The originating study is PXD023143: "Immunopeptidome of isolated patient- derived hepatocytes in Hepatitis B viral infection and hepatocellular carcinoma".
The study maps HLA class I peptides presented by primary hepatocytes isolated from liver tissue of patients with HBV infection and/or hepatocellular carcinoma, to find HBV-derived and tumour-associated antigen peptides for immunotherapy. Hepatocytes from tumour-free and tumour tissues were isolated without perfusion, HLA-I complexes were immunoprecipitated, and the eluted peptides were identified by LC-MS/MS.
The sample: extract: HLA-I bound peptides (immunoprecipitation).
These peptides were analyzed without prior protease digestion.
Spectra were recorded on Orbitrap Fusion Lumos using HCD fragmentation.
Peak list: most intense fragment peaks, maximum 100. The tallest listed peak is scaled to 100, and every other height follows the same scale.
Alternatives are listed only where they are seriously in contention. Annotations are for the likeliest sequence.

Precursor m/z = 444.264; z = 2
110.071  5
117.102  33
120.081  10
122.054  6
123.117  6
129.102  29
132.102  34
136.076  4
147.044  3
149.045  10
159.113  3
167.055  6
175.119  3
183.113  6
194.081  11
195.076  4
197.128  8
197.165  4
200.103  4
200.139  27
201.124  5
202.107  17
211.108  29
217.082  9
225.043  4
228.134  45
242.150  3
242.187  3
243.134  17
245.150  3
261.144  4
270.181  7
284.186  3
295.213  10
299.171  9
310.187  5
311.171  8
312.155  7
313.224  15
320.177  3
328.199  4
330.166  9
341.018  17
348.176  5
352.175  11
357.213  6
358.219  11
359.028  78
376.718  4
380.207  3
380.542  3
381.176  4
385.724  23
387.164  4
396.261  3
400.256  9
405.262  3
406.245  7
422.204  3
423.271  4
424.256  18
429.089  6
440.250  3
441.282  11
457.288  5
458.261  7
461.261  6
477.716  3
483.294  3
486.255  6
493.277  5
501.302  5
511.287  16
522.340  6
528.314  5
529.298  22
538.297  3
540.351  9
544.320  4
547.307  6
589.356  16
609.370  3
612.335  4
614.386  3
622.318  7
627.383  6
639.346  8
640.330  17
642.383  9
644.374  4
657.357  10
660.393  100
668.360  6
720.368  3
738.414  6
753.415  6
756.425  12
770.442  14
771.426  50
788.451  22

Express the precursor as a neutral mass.
886.513 Da, the result of (m/z minus 1.00728) times 2.

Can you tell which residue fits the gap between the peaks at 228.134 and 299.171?
That is a gap of 71.037, so it matches alanine (A) (residue mass 71.037).

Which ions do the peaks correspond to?
132.10: y1+ +L
261.14: y2+ +E
348.18: y3+ +S
461.26: y4+ +L
589.36: y5+ +K
660.39: y6+ +A
788.45: y7+ +Q
228.13: b2+ +VQ
299.17: b3+ +A
540.35: b5+ +KL
627.38: b6+ +S
756.43: b7+ +E
243.13: y2-H2O+
330.17: y3-H2O+
642.38: y6-H2O+
770.44: y7-H2O+
771.43: y7-NH3+
385.72: y7-H2O++
211.11: b2-NH3+
522.34: b5-H2O+
609.37: b6-H2O+
738.41: b7-H2O+
200.14: a2+
183.11: int(LS-H2O)
200.10: int(QA)
201.12: int(LS)
217.08: int(SE)
242.19: int(KL)
313.22: int(AKL)
328.20: int(QAK)
400.26: int(AKLS)
441.28: int(QAKL)
458.26: int(KLSE)

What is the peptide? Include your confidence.
VQAKLSEL (very strong, 99%)

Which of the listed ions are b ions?
b2, b3, b5, b6 and b7.